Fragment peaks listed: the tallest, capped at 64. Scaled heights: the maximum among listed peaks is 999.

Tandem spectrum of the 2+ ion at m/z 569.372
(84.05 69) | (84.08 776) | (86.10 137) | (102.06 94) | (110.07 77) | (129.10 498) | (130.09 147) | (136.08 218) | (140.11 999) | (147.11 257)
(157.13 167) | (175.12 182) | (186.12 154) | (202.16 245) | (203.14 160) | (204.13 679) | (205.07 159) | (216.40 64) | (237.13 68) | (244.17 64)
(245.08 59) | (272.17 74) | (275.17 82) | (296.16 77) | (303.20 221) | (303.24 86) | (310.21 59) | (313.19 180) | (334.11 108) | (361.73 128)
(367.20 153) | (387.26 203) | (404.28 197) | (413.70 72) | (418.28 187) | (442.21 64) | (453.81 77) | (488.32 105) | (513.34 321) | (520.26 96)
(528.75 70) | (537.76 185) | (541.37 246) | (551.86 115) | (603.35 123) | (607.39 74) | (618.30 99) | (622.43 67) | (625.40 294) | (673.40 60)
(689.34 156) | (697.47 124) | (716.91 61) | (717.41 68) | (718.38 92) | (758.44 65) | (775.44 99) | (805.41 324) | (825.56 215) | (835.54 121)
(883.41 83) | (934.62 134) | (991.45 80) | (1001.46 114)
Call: K[Propionyl]QKK[Propionyl]PLVGK (85%) / something else (15%)
Chemical formula: C53H96N14O13
Calculated mass: 1136.7281 Da
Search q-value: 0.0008
From protein: Large ribosomal subunit protein uL4 (RPL4, P36578)
Neutral mass: 1136.729 Da
Order taken from the database: K1-Q2, K3-K4
Matched peaks:
y1+	147.11
y2+	204.13
y3+	303.20
y5+	513.34
y7+	825.56
b2+	313.19
b4+	625.40
b5++	361.73
b6+	835.54
b6++	418.28
y1-H2O+	129.10
y1-NH3+	130.09
y2-H2O+	186.12
b2-NH3+	296.16
b4-H2O+	607.39
a1+	157.13
int. PLV	310.21
immonium Q-NH3	84.05
immonium K-NH3	84.08
immonium L/I	86.10

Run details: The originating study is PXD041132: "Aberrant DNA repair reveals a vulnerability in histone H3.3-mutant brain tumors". The biological source of the sample is Homo sapiens. Recorded for this sample: strain: U2OS; material: cells (histone gel bands from total extract). Protein cleavage by trypsin. MS instrument: Q Exactive HF | fragmentation: HCD.